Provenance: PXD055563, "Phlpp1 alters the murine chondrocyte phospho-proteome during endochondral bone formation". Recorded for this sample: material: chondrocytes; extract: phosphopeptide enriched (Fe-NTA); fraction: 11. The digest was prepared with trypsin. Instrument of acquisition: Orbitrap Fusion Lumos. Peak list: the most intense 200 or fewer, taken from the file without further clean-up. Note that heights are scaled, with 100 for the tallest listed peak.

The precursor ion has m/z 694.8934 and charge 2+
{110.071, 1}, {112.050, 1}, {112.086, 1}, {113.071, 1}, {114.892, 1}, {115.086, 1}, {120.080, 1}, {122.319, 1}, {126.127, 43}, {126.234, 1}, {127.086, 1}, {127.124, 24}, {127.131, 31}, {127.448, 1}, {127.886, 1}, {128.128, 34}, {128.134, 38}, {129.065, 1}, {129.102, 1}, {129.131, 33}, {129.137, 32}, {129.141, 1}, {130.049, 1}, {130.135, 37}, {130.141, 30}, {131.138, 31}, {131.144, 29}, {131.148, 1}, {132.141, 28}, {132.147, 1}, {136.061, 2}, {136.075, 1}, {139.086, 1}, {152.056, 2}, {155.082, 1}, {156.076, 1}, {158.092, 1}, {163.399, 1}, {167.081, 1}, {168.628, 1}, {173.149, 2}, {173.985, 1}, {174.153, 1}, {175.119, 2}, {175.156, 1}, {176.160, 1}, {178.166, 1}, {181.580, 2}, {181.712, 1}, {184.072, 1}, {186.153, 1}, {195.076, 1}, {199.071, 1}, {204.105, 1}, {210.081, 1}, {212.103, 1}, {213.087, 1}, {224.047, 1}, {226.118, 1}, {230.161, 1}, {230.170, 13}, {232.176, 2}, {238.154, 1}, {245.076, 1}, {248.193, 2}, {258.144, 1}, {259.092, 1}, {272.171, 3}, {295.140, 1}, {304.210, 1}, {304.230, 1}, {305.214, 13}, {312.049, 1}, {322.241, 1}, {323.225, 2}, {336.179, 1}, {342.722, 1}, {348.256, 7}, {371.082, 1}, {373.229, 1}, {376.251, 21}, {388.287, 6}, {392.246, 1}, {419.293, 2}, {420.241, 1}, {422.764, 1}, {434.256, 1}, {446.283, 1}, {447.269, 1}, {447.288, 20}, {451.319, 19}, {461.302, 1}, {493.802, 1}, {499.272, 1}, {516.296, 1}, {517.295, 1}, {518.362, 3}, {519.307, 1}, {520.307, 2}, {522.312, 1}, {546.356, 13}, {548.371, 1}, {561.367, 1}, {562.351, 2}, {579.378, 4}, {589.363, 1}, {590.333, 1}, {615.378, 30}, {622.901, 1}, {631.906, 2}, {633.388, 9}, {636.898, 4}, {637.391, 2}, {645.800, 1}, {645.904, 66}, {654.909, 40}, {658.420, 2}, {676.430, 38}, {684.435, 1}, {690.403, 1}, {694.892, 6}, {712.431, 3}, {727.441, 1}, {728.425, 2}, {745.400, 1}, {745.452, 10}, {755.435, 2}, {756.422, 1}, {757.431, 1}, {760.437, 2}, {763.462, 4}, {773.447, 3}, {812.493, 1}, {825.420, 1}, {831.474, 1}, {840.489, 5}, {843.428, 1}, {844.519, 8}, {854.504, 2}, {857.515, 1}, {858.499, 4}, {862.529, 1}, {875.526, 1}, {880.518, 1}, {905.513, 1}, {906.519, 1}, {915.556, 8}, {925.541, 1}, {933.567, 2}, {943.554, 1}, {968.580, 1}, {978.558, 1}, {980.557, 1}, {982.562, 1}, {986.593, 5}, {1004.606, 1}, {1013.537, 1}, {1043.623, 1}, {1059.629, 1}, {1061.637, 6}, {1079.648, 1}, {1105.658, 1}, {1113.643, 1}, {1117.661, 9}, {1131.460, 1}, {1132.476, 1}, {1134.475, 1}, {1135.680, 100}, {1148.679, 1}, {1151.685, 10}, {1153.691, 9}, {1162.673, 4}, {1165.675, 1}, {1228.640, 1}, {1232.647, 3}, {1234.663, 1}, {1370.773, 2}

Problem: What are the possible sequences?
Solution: (tmtpro)-AAVS(ph)PQK(tmtpro) - near certain, 99%

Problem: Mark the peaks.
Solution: reporter 126.127, reporter 127.124, reporter 127.131, reporter 128.128, reporter 128.134, reporter 129.131, reporter 129.137, reporter 129.141, reporter 130.135, reporter 130.141, reporter 131.138, reporter 131.144, reporter 131.148, reporter 132.141, reporter 132.147, internal PQ 226.118, cleaved tag 305.214, a1 348.256, y4-H3PO4 2+ 373.229, b1 376.251, a2 419.293, y5-H3PO4 2+ 422.764, b2 447.288, y1 451.319, a3 518.362, b3 546.356, y2-H2O 561.367, y2-NH3 562.351, y2 579.378, b4-H3PO4 615.378, precursor-H3PO4 2+ 645.904, y3-H2O 658.420, y3 676.430, precursor 2+ 694.892, b5-H3PO4 712.431, y4-H3PO4 745.452, y4-H2O 825.420, b6-H3PO4 840.489, y4 843.428, y5-H3PO4 844.519, y6-H3PO4 915.556, y6 1013.537

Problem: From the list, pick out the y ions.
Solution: y1, y2, y3, y4 and y6.